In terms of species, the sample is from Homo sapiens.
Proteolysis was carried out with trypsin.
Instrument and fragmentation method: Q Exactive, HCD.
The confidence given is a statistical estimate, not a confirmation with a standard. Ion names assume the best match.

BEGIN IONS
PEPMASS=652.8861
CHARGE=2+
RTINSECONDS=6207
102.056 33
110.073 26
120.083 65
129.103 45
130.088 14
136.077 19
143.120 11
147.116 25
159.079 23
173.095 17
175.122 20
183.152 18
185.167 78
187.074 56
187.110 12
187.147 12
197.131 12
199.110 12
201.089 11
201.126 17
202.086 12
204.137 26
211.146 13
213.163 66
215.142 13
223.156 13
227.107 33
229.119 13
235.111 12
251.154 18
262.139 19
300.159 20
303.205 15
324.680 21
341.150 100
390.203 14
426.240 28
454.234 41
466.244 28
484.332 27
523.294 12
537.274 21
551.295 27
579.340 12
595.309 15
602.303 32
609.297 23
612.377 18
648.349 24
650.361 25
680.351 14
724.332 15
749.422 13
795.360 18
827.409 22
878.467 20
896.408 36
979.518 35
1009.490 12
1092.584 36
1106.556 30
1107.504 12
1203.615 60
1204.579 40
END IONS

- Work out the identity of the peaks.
  m/z 102.056: immonium E
m/z 120.083: immonium F
m/z 129.103: y1-H2O
m/z 130.088: y1-NH3
m/z 147.116: y1
m/z 185.167: a2
m/z 213.163: b2
m/z 390.203: y3
m/z 537.274: y4
m/z 650.361: y5
m/z 749.422: y6
m/z 878.467: y7
m/z 979.518: y8
m/z 1092.584: y9

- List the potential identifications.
  LVLTEVLFNEK (confidence 99%)

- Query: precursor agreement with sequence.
  Theoretical m/z 652.8767; mass error +14.5 ppm.

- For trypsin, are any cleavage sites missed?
  Missed cleavages: none.

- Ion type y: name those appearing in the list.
  y1, y3, y4, y5, y6, y7, y8 and y9.

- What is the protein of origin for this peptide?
  Eukaryotic translation initiation factor 5 (EIF5, P55010), residues 278 to 288.